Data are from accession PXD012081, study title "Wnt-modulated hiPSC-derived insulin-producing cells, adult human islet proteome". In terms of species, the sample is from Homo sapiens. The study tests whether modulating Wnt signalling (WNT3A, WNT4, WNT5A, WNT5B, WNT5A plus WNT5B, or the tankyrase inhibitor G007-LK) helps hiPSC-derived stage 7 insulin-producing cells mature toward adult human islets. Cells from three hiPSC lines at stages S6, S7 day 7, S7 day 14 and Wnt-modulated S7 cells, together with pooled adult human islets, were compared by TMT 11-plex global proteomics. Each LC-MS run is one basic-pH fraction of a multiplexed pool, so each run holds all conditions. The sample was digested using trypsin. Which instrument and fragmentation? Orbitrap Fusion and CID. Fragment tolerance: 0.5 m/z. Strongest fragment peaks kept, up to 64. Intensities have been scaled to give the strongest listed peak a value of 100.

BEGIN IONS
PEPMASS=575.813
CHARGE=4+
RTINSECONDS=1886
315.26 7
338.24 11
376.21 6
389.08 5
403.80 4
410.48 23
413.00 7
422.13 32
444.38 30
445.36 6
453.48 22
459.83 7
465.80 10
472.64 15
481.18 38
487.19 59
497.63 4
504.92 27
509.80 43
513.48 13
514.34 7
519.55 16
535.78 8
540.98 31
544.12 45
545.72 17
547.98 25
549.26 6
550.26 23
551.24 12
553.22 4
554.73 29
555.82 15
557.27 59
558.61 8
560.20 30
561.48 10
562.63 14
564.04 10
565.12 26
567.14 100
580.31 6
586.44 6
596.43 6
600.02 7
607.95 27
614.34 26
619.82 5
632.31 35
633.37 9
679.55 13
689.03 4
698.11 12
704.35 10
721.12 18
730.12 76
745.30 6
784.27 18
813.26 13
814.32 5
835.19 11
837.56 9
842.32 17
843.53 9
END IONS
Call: [+229.1629]-M[+15.9949]HIEK[+229.1629]DETPLSTPTAR (prob. 99%)
Molecular formula: C93[13C]8H168N24[15N]2O32S; Theoretical neutral mass: 2299.2248 Da; Explained intensity: 31%; Cleavages seen: 5 of 15; Protein: Dachshund homolog 1 (DACH1, Q9UI36); Protein positions: 571-586; Organism: Homo sapiens; Stretches of unproven order: M1-I3, E4-E7, P9-L10, S11-T12, P13-R16
Assignments: 730.12 (b8 2+) | 557.27 (b10 3+ or b5 2+) | 487.19 (b8 3+) | 632.31 (y6) | 422.13 (y8 2+) | 444.38 (y4) | 842.32 (y8) | 472.64 (y9 2+) | 679.55 (b7 2+) | 835.19 (b10 2+) | 837.56 (y13 2+) | 633.37 (y6 isotope) | 445.36 (y4 isotope)